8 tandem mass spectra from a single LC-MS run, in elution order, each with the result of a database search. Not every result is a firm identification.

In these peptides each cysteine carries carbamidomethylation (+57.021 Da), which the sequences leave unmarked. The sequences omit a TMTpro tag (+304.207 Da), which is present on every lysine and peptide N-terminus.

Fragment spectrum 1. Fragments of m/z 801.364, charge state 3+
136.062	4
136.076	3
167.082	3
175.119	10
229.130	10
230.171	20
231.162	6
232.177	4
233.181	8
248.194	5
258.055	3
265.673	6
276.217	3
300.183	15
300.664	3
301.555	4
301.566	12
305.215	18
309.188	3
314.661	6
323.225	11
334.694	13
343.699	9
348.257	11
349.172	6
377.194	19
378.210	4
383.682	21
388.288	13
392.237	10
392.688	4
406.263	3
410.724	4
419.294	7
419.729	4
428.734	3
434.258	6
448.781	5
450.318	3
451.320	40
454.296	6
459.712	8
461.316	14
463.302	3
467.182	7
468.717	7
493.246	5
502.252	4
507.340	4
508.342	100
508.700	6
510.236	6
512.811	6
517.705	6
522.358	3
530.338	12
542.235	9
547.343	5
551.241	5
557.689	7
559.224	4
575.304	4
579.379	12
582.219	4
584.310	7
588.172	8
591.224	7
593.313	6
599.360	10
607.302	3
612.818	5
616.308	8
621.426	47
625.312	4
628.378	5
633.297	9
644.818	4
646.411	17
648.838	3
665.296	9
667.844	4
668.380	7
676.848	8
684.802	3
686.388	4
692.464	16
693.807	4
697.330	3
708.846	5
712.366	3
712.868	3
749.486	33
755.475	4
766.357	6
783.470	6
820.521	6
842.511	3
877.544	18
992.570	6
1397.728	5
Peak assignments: 231.162: b1 2+, 265.673: b2-H3PO4 2+, 305.215: whole tag, 314.661: b2 2+, 349.172: b3-H3PO4 2+, 392.688: b4-H3PO4 2+, 451.320: y1, 461.316: b1, 508.342: y2, 530.338: b2-H3PO4, 621.426: y3, 692.464: y4, 697.330: b3-H3PO4, 749.486: y5, 820.521: y6, 877.544: y7, 992.570: y8
Candidate: RS[+79.9663]S[+79.9663]SS[+79.9663]TM[+15.9949]LDGAGALGK
Probability: 35%
Other candidates: RS[+79.9663]S[+79.9663]SST[+79.9663]M[+15.9949]LDGAGALGK (35%); RS[+79.9663]SS[+79.9663]S[+79.9663]TM[+15.9949]LDGAGALGK (10%); RS[+79.9663]SS[+79.9663]ST[+79.9663]M[+15.9949]LDGAGALGK (10%)
Positional isomers that this scan does not fully resolve.
Measured neutral mass: 2401.070 Da

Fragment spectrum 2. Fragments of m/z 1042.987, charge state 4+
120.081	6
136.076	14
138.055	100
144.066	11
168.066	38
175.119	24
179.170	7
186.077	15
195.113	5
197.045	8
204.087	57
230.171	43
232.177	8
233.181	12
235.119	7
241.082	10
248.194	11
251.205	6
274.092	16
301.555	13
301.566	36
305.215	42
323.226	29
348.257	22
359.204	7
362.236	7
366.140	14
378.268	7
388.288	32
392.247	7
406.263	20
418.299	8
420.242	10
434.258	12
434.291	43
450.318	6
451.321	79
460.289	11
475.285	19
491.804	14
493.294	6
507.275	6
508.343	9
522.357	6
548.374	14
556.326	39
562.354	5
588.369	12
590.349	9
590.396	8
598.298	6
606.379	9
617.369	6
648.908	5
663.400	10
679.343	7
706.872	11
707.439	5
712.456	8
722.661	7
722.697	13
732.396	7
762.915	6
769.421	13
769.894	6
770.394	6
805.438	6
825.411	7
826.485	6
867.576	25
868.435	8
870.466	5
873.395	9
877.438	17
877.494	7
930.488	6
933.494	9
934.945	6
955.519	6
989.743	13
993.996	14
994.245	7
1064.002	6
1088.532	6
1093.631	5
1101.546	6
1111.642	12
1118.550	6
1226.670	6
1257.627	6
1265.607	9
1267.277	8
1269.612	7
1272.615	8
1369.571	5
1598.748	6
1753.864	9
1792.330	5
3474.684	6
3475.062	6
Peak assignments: 120.081: immonium F, 136.076: immonium Y, 305.215: whole tag, 378.268: a1, 406.263: b1, 434.291: y4 2+, 451.321: y1, 475.285: b2-H2O, 491.804: y5 2+, 493.294: b2, 556.326: y6 2+, 588.369: b3-H2O, 590.396: y2-NH3, 606.379: b3, 663.400: b4, 706.872: y9 2+, 769.894: y11-H3PO4 2+, 770.394: y11-H3PO4 2+ isotope, 805.438: internal KQED, 867.576: y4, 877.438: y13-H3PO4 2+, 934.945: y14-H3PO4 2+, 1093.631: y6-H2O, 1111.642: y6, 1226.670: y7, 1753.864: y13-H3PO4
Candidate: TSIGS[+79.9663]SSSEEYKQEDSQGS[+79.9663]GEDEDFIRK isolated at M+1
Probability: 40%
Other candidates: TSIGSS[+79.9663]SSEEYKQEDSQGS[+79.9663]GEDEDFIRK isolated at M+1 (15%); TSIGSSSSEEY[+79.9663]KQEDSQGS[+79.9663]GEDEDFIRK isolated at M+1 (10%); TSIGSSS[+79.9663]SEEYKQEDSQGS[+79.9663]GEDEDFIRK isolated at M+1 (5%)
Positional isomers that this scan does not fully resolve.
Measured neutral mass: 4167.919 Da (M+1 peak)

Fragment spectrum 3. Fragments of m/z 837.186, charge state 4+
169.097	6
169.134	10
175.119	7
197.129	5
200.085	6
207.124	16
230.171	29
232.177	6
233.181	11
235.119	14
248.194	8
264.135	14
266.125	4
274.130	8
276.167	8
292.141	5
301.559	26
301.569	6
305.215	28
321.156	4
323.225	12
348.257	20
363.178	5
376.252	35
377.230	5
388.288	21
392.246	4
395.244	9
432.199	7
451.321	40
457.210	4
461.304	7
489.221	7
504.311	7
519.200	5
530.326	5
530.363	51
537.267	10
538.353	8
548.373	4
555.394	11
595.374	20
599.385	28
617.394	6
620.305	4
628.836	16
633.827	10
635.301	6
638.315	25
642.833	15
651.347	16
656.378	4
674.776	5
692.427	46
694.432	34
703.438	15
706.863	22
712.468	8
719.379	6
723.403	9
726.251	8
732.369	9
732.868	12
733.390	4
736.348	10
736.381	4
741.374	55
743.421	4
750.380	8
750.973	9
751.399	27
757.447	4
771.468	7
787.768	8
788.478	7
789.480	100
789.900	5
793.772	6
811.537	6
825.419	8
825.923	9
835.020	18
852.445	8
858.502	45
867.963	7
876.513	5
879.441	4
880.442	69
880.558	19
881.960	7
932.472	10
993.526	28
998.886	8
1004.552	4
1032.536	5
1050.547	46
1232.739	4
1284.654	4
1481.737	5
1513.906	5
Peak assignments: 292.141: internal GPH, 305.215: whole tag, 348.257: a1, 363.178: internal PHQ, 376.252: b1, 395.244: y5 2+, 451.321: y1, 538.353: y2, 595.374: y3, 692.427: y4, 694.432: y8-H3PO4 2+, 743.421: y8 2+, 750.973: y9-H3PO4 2+, 771.468: y5-H2O, 789.480: y5, 811.537: internal PALPK, 835.020: y11-H3PO4 2+, 858.502: y6-H3PO4
Candidate: ACTLELGPHQS[+79.9663]PALPKS[+79.9663]PPGSK isolated at M+1
Probability: 90%
Other candidates: none
Elemental formula: C123[13C]21H239N31[15N]6O46P2S; Intensity explained: 31%; Measured neutral mass: 3344.715 Da (M+1 peak)

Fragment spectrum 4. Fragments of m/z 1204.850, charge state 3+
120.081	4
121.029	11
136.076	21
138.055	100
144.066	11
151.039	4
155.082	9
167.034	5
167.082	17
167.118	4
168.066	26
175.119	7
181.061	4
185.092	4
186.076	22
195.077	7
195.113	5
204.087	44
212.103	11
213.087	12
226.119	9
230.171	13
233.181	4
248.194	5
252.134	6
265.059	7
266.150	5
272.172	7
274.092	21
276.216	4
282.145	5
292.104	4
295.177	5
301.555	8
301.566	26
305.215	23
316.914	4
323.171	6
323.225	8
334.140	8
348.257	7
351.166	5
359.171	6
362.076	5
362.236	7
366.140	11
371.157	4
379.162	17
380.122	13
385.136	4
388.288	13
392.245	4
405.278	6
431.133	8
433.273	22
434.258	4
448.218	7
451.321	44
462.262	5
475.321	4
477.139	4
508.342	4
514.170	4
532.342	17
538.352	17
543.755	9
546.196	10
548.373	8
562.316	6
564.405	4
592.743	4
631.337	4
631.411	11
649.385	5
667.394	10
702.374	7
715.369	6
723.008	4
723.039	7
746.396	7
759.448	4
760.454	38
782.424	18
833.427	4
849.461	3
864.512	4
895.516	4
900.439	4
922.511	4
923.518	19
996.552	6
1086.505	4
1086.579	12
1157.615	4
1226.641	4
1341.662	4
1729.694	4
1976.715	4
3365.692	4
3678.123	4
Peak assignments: 136.076: immonium Y, 185.092: y2-H3PO4, 265.059: y2-H2O, 282.145: y3-H3PO4, 305.215: whole tag, 380.122: y3, 405.278: a1, 433.273: b1, 532.342: b2, 546.196: y5-H3PO4, 631.411: b3, 760.454: b4, 895.516: a5, 923.518: b5, 1086.579: b6, 1157.615: b7, 1226.641: b8-H2O
Candidate: QVVEYYASQGISPGAPRPST[+79.9663]PAM[+15.9949]T[+79.9663]PS[+79.9663]PS[+79.9663]P
Probability: 20%
Other candidates: QVVEYYASQGIS[+79.9663]PGAPRPSTPAM[+15.9949]T[+79.9663]PS[+79.9663]PS[+79.9663]P (15%); QVVEYYASQGIS[+79.9663]PGAPRPST[+79.9663]PAM[+15.9949]TPS[+79.9663]PS[+79.9663]P (15%); QVVEYYASQGIS[+79.9663]PGAPRPST[+79.9663]PAM[+15.9949]T[+79.9663]PSPS[+79.9663]P (10%)
Positional isomers that this scan does not fully resolve.
Measured neutral mass: 3611.528 Da

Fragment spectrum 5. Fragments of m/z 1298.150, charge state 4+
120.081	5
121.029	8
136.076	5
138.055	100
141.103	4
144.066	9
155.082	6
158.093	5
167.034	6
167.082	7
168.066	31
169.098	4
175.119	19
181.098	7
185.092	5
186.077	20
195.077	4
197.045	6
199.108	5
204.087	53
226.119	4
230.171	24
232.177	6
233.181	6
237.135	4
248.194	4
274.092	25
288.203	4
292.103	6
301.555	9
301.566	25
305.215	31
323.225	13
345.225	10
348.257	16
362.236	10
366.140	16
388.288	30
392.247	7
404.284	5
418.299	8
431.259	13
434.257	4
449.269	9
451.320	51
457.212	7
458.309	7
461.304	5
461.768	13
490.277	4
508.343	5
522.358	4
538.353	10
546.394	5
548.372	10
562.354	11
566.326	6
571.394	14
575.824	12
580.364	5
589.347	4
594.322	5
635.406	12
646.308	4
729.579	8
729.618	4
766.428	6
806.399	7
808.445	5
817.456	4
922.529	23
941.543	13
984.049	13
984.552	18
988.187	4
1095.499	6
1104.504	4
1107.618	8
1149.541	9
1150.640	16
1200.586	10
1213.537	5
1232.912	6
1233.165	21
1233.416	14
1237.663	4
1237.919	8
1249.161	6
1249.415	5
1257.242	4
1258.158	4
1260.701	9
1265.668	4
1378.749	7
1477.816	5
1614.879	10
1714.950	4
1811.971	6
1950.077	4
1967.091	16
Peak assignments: 136.076: immonium Y, 305.215: whole tag, 362.236: b1, 431.259: b2-H3PO4, 451.320: y1, 461.768: y5 2+, 490.277: internal PGVVH, 562.354: y2-H2O, 575.824: y7 2+, 580.364: y2, 589.347: internal PGVVHV, 594.322: b3-H3PO4, 766.428: y4, 922.529: y5, 984.049: y15 2+, 984.552: y15 2+ isotope, 1150.640: y7, 1213.537: b8-H3PO4, 1265.668: y8, 1378.749: y9, 1477.816: y10, 1614.879: y11, 1950.077: y15-NH3, 1967.091: y15
Candidate: GS[+79.9663]YM[+15.9949]EVEDNRS[+79.9663]QVETEDLILKPGVVHVIDIDRGEEK isolated at M+2
Probability: 55%
Other candidates: GS[+79.9663]YM[+15.9949]EVEDNRSQVET[+79.9663]EDLILKPGVVHVIDIDRGEEK isolated at M+2 (30%)
Positional isomers that this scan does not fully resolve.
Measured neutral mass: 5188.571 Da (M+2 peak)

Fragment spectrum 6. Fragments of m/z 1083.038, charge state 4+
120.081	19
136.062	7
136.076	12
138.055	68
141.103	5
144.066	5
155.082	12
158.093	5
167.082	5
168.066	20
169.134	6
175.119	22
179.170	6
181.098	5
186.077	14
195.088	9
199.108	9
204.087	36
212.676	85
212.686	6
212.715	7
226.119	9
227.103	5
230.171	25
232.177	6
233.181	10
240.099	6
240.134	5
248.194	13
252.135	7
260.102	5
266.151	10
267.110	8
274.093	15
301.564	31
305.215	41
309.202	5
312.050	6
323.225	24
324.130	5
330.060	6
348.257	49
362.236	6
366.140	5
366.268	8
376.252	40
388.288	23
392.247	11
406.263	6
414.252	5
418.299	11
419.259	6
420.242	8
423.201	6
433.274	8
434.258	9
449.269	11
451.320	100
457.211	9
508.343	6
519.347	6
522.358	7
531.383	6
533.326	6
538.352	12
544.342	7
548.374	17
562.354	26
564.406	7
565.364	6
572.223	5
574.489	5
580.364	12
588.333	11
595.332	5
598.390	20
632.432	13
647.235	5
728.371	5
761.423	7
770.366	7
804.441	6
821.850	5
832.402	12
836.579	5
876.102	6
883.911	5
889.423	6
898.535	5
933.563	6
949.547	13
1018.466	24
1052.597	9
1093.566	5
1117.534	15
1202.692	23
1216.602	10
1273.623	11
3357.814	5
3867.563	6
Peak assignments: 120.081: immonium F, 305.215: whole tag, 324.130: internal GHE, 348.257: a1, 376.252: b1, 423.201: internal VGHE, 451.320: y1, 588.333: b3, 598.390: y2, 770.366: b12 2+, 832.402: b5, 889.423: b6, 949.547: y5, 1018.466: b7, 1117.534: b8, 1202.692: y8, 1216.602: b9, 1273.623: b10
Candidate: APDEDGEVVGHESS[+79.9663]VELGGDSDQKPGVGFFFK isolated at M+1
Probability: 30%
Other candidates: APDEDGEVVGHESSVELGGDS[+79.9663]DQKPGVGFFFK isolated at M+1 (30%); APDEDGEVVGHES[+79.9663]SVELGGDSDQKPGVGFFFK isolated at M+1 (25%)
Positional isomers that this scan does not fully resolve.
Measured neutral mass: 4328.123 Da (M+1 peak)

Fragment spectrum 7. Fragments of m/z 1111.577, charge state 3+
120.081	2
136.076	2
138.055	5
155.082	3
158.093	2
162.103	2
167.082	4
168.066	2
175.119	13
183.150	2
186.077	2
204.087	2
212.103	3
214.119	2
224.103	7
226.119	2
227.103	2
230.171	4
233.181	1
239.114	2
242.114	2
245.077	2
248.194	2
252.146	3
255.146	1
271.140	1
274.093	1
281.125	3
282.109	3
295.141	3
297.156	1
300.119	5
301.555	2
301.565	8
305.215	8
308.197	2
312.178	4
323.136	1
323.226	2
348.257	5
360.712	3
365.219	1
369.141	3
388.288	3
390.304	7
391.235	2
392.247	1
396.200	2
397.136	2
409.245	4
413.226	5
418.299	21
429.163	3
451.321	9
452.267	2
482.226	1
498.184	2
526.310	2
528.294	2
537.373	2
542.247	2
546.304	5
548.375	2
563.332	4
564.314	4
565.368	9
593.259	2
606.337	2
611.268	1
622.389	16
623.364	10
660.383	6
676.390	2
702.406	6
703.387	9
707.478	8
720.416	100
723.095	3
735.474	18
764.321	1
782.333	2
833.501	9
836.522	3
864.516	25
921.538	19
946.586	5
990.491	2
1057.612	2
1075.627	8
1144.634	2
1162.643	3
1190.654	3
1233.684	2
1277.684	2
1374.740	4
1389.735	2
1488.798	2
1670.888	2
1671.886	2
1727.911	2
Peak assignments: 120.081: immonium F, 155.082: internal GP, 158.093: y1-NH3, 175.119: y1, 212.103: internal GPG, 214.119: internal VGG, 224.103: internal PGS-H2O, 239.114: internal TH, 242.114: internal PGS, 245.077: internal DE, 255.146: y4-NH3 2+, 271.140: internal VGGG, 282.109: internal PSD-H2O, 300.119: internal PSD, 305.215: whole tag, 308.197: internal LPP, 312.178: y2, 360.712: y6 2+, 390.304: a1, 396.200: y3-NH3, 409.245: internal PPLT, 413.226: y3, 418.299: b1, 429.163: internal PSDE, 526.310: y4, 537.373: a2, 542.247: internal PSDEL, 546.304: internal PPLTH, 565.368: b2, 606.337: y5-NH3, 622.389: b3, 623.364: y5, 702.406: y6-H2O, 703.387: y6-NH3, 707.478: a4, 720.416: y6, 735.474: b4, 833.501: y7, 836.522: a5, 864.516: b5, 921.538: b6, 946.586: y8, 1144.634: b9-H2O, 1162.643: b9, 1190.654: y10, 1233.684: b10, 1277.684: y11, 1374.740: y12, 1389.735: b12-H2O, 1488.798: b13-H2O, 1670.888: y16-H3PO4, 1671.886: y16-H3PO4 isotope, 1727.911: y17-H3PO4
Candidate: LFGLEGPGSASSVGGGLS[+79.9663]PSDELLPPLTHR isolated at M+1
Probability: 80%
Other candidates: LFGLEGPGSASS[+79.9663]VGGGLSPSDELLPPLTHR isolated at M+1 (10%); LFGLEGPGSAS[+79.9663]SVGGGLSPSDELLPPLTHR isolated at M+1 (10%)
Positional isomers that this scan does not fully resolve.
Measured neutral mass: 3331.709 Da (M+1 peak)

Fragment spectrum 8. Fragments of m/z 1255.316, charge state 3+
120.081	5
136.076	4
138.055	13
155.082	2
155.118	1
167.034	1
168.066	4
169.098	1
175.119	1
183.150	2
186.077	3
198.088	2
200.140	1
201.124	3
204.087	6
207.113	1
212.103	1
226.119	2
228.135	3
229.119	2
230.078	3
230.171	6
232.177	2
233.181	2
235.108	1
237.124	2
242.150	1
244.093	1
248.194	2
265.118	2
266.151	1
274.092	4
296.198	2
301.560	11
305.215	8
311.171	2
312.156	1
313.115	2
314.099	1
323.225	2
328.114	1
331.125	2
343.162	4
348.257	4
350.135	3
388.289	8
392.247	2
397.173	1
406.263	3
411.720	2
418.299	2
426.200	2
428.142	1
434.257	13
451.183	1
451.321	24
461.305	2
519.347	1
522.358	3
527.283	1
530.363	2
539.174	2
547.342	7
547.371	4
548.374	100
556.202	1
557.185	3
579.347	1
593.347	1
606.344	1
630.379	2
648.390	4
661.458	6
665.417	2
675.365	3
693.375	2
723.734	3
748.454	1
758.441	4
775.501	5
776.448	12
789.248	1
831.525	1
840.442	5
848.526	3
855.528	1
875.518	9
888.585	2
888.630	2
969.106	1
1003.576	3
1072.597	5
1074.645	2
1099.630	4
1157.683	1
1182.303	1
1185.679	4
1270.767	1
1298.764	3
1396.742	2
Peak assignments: 136.076: immonium Y, 200.140: internal QV-CO, 201.124: internal DI-CO, 207.113: internal YA-CO, 228.135: internal QV, 229.119: internal DI, 230.078: internal ND, 235.108: internal YA, 237.124: internal TY-CO, 242.150: internal IQ, 244.093: internal QD, 265.118: internal TY, 305.215: whole tag, 313.115: internal DTN-H2O, 331.125: internal DTN, 343.162: internal NDI, 350.135: internal YAD, 406.263: a1, 434.257: b1, 451.183: internal TYAD, 451.321: y1, 519.347: a2, 530.363: y2-H2O, 547.342: b2, 548.374: y2, 630.379: b3-H2O, 648.390: b3, 661.458: y3, 748.454: a4, 758.441: b4-H2O, 775.501: y4, 776.448: b4, 875.518: b5, 888.585: y5, 1003.576: b6, 1072.597: b7-H3PO4, 1074.645: y7, 1185.679: b8-H3PO4, 1298.764: b9-H3PO4, 1396.742: b9
Candidate: EITQVQS[+79.9663]LIQDTNDINDITYADLNLPK isolated at M+1
Probability: 60%
Other candidates: EITQVQS[+79.9663]LIQDTN[+0.9840]DINDITYADLNLPK (15%); EITQVQS[+79.9663]LIQDTNDIN[+0.9840]DITYADLNLPK (15%)
Either deamidation, or the instrument picked a heavier isotope.
Measured neutral mass: 3762.926 Da (M+1 peak)

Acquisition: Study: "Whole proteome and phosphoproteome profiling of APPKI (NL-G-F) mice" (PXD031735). The sample was obtained from Mus musculus. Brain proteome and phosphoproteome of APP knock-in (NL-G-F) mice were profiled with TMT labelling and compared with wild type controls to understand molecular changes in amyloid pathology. Sample conditions: material: brain. Proteins were cut into peptides with trypsin. These are HCD spectra acquired on Q Exactive HF.